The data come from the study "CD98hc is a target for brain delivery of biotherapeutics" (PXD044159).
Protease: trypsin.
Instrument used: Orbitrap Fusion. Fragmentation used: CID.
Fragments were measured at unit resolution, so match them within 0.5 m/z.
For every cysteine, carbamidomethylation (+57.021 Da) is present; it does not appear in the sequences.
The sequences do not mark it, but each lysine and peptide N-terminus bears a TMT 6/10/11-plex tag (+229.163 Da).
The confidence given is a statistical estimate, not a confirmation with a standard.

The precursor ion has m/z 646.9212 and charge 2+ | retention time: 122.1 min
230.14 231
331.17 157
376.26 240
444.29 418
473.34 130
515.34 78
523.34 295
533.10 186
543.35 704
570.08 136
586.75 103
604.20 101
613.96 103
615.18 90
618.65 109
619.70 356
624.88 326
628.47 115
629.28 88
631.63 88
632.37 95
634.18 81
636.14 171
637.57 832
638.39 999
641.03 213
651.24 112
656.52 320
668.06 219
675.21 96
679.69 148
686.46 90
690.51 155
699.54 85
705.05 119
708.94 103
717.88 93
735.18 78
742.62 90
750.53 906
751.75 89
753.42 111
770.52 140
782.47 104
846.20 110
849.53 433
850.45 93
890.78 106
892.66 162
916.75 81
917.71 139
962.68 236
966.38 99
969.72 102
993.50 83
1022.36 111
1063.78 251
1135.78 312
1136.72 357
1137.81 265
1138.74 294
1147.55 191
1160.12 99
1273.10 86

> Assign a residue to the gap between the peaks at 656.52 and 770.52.
Subtraction gives 114.00, which matches the residue mass of asparagine (N) (114.04).

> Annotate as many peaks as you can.
750.53,y4
543.35,b3
849.53,y5
444.29,b2
656.52,b4
523.34,y2
376.26,y1
962.68,y6
331.17,b1
770.52,b5
628.47,a4
753.42,b5-NH3
850.45,y5 13C
515.34,a3

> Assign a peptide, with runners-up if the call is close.
TLVLNFK (99%)

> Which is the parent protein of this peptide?
Very large A-kinase anchor protein (CRYBG3, Q68DQ2), residues 1471 to 1477.

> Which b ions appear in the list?
b1, b2, b3, b4 and b5.

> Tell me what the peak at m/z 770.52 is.
The peak at m/z 770.52 is assigned to b5, which represents the first 5 residues (TLVLN), charge 1+.